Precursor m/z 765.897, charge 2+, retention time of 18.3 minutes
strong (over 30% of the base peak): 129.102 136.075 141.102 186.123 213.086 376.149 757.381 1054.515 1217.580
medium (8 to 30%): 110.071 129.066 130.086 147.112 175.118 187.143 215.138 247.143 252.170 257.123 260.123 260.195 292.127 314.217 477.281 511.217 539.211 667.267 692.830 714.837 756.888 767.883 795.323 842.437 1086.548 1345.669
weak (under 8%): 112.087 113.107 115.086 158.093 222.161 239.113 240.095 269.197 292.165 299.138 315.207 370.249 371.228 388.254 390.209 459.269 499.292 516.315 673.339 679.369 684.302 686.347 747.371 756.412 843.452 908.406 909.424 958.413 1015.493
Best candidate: [+57.0215]-KKYPDYYQQIK (prob. 60%); or K[+57.0215]KYPDYYQQIK (prob. 30%)
Protein match: Protein polybromo-1 (PBRM1, Q86U86) | Residues: 415-425
Fragment ions (best match): {"y1-H2O": 129.102, "y1-NH3": 130.086, "imm Y": 136.075, "y1": 147.112, "b1": 186.123, "int. PD": 213.086, "int. QQ": 257.123, "y2": 260.195, "int. YQ": 292.127, "int. KY": 292.165, "b2": 314.217, "y3-NH3": 371.228, "int. YPD": 376.149, "y3": 388.254, "b3-H2O": 459.269, "b3": 477.281, "y4": 516.315, "int. YPDY": 539.211, "int. PDYYQ": 667.267, "y10++": 673.339, "y5": 679.369, "p-H2O++": 756.888, "p-NH3++": 757.381, "int. PDYYQQ": 795.323, "y6": 842.437, "b7": 1015.493, "y8": 1054.515, "y9": 1217.580, "y10": 1345.669}

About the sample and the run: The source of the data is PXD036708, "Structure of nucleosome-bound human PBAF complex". Organism(s): Homo sapiens. PBAF (expressed in Expi293F cells) mixed 1:1 with acetylated nucleosome plus ADP-BeF3, cross-linked with DSS, acetone precipitated, reduced, alkylated, trypsin digested, C18 desalted; EASY-nLC, Q Exactive DDA, pLink2 analysis. Recorded for this sample: strain: Expi293F; material: purified recombinant PBAF complex bound to acetylated nucleosome; treatment: DSS cross-linking with ADP-BeF3. The peptides result from digestion with trypsin. Acquired on Q Exactive with HCD.